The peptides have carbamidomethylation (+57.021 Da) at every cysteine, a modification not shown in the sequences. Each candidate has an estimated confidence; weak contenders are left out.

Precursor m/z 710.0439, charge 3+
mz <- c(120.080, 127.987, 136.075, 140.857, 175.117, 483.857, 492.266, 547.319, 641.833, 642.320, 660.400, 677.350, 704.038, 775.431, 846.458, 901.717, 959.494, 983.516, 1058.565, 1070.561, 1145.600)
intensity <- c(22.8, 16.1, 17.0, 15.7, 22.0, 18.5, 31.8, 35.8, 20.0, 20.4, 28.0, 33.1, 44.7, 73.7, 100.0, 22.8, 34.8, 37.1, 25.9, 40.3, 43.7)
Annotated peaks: y_1 at 175.117, y_5 at 547.319, y_6 at 660.400, y_7 at 775.431, y_8 at 846.458, y_9 at 983.516, y_9^2+ at 492.266, y_10 at 1070.561, b_8 at 959.494, b_9 at 1058.565, b_10 at 1145.600, b_11^2+ at 641.833, b_12^2+ at 677.350, prec-18^3+ at 704.038, Imm-F at 120.080
Top candidate: EALRDLFNVSHADITTVAR (confidence 0.90)
Molecular formula: C92H150N28O30 | Theoretical neutral mass: 2127.1073 Da | Mass error: +1.2 ppm | Intensity explained: 84% | Bond coverage: 8 of 18 | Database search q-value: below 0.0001 | Protein match: A-to-I RNA editing regulator adr-1 (adr-1, Q9U3D6) | Residues: 403-421 | Protein's organism: Caenorhabditis elegans | Order not fixed by the main ion series: E1-N8, T15-A18

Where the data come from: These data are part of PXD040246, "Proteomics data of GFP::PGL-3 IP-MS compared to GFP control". The origin of the sample is Caenorhabditis elegans. Experimental condition: material: embryos; treatment: heat stress (26 °C); extract: GFP-Trap immunoprecipitation. Proteins were proteolysed with trypsin. Acquired on Orbitrap Exploris 480 with HCD.